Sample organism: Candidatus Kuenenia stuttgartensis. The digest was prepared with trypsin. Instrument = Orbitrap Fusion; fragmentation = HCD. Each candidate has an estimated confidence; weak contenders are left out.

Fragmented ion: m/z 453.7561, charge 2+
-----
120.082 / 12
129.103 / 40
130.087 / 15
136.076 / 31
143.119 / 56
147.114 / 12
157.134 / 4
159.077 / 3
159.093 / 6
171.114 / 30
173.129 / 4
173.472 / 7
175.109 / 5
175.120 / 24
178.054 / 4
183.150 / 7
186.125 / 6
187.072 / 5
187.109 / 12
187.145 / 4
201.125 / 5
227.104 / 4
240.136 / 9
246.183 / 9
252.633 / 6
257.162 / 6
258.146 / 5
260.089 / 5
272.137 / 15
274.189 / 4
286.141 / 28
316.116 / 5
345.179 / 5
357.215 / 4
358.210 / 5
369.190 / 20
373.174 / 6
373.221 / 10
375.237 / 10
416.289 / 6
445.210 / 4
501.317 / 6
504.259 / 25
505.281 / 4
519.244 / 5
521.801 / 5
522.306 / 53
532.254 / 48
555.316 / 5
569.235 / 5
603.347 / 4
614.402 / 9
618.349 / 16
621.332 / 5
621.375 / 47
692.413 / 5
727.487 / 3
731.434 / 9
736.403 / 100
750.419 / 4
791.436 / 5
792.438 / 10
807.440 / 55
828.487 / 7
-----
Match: VADVFTVR
Probability correct: 99%
Modified residues: none | Precursor mass error: +0.6 ppm | Explained intensity: 51% | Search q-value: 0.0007 | Protein's organism: Kuenenia stuttgartiensis
Matched peaks:
-----
120.082 / 12 (F immonium)
129.103 / 40 (?)
130.087 / 15 (?)
136.076 / 31 (?)
143.119 / 56 (a2)
147.114 / 12 (?)
157.134 / 4 (?)
159.077 / 3 (int AD-CO)
159.093 / 6 (?)
171.114 / 30 (b2)
173.129 / 4 (int TV-CO)
173.472 / 7 (?)
175.109 / 5 (?)
175.120 / 24 (y1)
178.054 / 4 (?)
183.150 / 7 (?)
186.125 / 6 (?)
187.072 / 5 (int AD)
187.109 / 12 (?)
187.145 / 4 (?)
201.125 / 5 (int TV)
227.104 / 4 (?)
240.136 / 9 (?)
246.183 / 9 (?)
252.633 / 6 (?)
257.162 / 6 (y2-NH3)
258.146 / 5 (a3)
260.089 / 5 (?)
272.137 / 15 (?)
274.189 / 4 (y2)
286.141 / 28 (b3)
316.116 / 5 (?)
345.179 / 5 (?)
357.215 / 4 (?)
358.210 / 5 (y3-NH3)
369.190 / 20 (?)
373.174 / 6 (?)
373.221 / 10 (?)
375.237 / 10 (y3)
416.289 / 6 (?)
445.210 / 4 (?)
501.317 / 6 (?)
504.259 / 25 (?)
505.281 / 4 (y4-NH3)
519.244 / 5 (?)
521.801 / 5 (?)
522.306 / 53 (y4)
532.254 / 48 (?)
555.316 / 5 (?)
569.235 / 5 (?)
603.347 / 4 (?)
614.402 / 9 (?)
618.349 / 16 (?)
621.332 / 5 (?)
621.375 / 47 (y5)
692.413 / 5 (?)
727.487 / 3 (?)
731.434 / 9 (?)
736.403 / 100 (y6)
750.419 / 4 (?)
791.436 / 5 (?)
792.438 / 10 (?)
807.440 / 55 (y7)
828.487 / 7 (?)
-----